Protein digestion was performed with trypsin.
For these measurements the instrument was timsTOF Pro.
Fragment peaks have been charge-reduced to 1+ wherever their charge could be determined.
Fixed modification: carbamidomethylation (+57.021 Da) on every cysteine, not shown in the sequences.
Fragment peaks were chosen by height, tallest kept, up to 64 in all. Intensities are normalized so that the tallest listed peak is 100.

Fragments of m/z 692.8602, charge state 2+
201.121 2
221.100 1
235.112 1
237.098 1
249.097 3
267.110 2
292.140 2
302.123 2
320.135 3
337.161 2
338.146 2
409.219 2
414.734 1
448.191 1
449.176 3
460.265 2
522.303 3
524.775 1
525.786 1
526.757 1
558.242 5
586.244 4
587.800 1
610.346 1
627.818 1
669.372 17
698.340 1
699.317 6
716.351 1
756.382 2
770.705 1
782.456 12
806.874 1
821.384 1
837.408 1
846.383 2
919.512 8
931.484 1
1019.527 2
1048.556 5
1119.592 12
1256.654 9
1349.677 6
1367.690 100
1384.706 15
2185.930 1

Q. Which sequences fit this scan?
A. QHAEHIFLSFR
Reliability: confident, 99%

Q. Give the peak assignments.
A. 669.37: y5, 1384.71: precursor, 1119.59: y9, 782.46: y6, 1256.65: y10, 919.51: y7, 699.32: b6-NH3, 1048.56: y8, 449.18: b4-NH3, 320.14: b3-NH3, 249.10: b2-NH3, 522.30: y4, 409.22: y3, 337.16: b3, 338.15: int(HAE), 846.38: b7-NH3, 460.27: y7++, 524.78: y8++, 698.34: b6-H2O, 716.35: b6, 448.19: b4-H2O

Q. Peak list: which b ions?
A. b3 and b6.

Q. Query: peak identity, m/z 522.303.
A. The ion at m/z 522.303 is y4, corresponding to the last 4 residues (LSFR), charge 1+.